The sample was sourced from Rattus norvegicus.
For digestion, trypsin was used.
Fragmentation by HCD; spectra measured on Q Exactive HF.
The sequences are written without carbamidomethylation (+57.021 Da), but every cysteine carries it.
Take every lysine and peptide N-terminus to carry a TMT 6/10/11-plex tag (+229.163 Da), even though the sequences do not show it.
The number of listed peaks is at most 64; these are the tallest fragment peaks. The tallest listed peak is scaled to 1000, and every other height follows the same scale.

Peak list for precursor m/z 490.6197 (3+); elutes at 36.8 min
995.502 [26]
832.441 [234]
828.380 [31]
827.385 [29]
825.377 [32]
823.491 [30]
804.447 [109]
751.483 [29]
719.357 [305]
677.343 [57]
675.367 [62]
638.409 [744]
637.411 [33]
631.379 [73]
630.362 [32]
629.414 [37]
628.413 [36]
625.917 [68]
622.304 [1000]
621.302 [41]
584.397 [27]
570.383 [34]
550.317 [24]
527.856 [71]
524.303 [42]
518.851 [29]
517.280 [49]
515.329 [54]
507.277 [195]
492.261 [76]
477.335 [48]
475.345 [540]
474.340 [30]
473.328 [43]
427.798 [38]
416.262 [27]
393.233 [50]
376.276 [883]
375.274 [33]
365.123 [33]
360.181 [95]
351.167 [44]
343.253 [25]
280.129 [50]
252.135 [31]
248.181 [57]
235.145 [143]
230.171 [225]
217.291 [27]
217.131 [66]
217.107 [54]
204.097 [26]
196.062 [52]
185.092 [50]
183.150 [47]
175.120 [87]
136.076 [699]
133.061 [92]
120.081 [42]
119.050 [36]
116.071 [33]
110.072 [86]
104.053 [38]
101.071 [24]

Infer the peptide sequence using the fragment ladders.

Precursor m/z = 490.6197, charge = 3+, neutral mass = 1468.837 Da.

The y series is read from the C-terminus and starts from water plus a proton (19.018):
y1 376.276: +357.258 = K(+229.16)
y2 475.345: +99.069 = V
y3 638.409: +163.064 = Y
From the last y ion to the intact peptide (MH+): 831.44 = a stretch of undetermined residues

Stepping through the b ions from the N-terminus, beginning from a proton (1.007):
b1 393.233: +392.226 = Y with the terminal +229.16
b2 507.277: +114.044 = N
b3 622.304: +115.027 = D
b4 719.357: +97.053 = P
b5 832.441: +113.084 = L/I
b6 995.502: +163.061 = Y
Gap between the last b ion and the whole peptide (MH+, less water): 456.33 = a gap that could be K(+229.16) + V

The matching sequence is YNDPIYVK, which has a calculated mass of 1468.833 Da. The mass differences alone cannot distinguish L from I.

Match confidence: almost certain
Ions assigned:
136.076,Y immonium
230.171,cleaved tag
376.276,y1+
393.233,b1+
416.262,y5-NH3++
475.345,y2+
507.277,b2+
622.304,b3+
638.409,y3+
719.357,b4+
804.447,a5+
832.441,b5+
995.502,b6+